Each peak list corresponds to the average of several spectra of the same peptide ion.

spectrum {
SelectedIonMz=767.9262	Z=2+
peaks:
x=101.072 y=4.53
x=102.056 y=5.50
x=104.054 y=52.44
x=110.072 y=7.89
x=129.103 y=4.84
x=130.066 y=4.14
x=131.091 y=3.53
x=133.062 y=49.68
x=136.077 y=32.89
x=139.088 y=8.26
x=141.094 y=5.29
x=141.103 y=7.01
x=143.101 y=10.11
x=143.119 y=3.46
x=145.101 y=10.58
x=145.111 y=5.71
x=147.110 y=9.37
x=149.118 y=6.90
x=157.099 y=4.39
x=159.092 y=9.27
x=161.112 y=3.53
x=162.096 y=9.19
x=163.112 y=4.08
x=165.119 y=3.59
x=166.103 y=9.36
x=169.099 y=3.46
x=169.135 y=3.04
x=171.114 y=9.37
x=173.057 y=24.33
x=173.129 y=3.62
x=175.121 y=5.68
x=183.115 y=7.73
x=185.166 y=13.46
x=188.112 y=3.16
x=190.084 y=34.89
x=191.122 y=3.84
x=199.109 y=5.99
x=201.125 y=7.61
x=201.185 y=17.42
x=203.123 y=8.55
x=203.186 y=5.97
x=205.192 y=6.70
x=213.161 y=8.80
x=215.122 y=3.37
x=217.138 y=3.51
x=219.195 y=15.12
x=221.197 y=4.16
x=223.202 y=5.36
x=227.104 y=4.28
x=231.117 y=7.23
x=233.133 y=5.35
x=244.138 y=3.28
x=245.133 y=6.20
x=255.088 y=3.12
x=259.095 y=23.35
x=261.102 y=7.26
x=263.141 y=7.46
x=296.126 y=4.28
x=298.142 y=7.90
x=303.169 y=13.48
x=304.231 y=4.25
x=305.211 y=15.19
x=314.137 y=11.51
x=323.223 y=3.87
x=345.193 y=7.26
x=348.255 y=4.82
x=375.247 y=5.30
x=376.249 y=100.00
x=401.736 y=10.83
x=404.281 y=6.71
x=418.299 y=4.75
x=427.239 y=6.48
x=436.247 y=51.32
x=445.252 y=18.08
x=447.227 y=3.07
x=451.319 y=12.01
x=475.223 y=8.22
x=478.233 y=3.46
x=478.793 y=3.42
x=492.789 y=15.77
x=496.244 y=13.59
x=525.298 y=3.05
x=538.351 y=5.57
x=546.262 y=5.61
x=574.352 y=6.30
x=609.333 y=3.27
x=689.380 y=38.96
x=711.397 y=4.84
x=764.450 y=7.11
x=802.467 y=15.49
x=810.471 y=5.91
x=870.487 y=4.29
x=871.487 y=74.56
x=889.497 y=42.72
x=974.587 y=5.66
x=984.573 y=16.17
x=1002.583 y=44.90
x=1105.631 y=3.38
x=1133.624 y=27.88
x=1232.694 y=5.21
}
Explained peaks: 133.06 [y1] | 190.08 [y2] | 303.17 [y3] | 376.25 [b1] | 574.35 [b3] | 689.38 [b4] | 802.47 [b5] | 889.50 [b6] | 1002.58 [b7] | 1133.62 [b8] | 1232.69 [b9] | 173.06 [y2-NH3] | 871.49 [b6-H2O] | 984.57 [b7-H2O] | 348.26 [a1] | 974.59 [a7] | 1105.63 [a8] | 143.12 [LG-CO internal] | 171.11 [LG internal] | 173.13 [LS-CO internal] | 183.12 [LS-H2O internal] | 185.17 [VL-CO internal] | 199.11 [PT internal] | 201.13 [LS internal] | 203.12 [MV-CO internal] | 213.16 [VL internal] | 217.14 [LM-CO internal] | 231.12 [MV internal] | 245.13 [LM internal] | 296.13 [PTD-H2O internal] | 314.14 [PTD internal] | 445.25 [LSLM internal] | 104.05 [imm(M)] | 305.21 [whole tag]
Suggested sequence: [iTRAQ8plex]-APTDLSLMVLGN, probability 99%
Modified residues: an iTRAQ 8-plex tag on the N-terminus
Explained intensity: 58%
Backbone bonds with an ion: 10 of 11
Protein match: UPF0352 protein YejL (yejL, P0AD24)
Location: 28-39
Protein's organism: Escherichia coli
Order taken from the database: P2-T3

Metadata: Species of origin: Escherichia coli. Precursors were fragmented using HCD.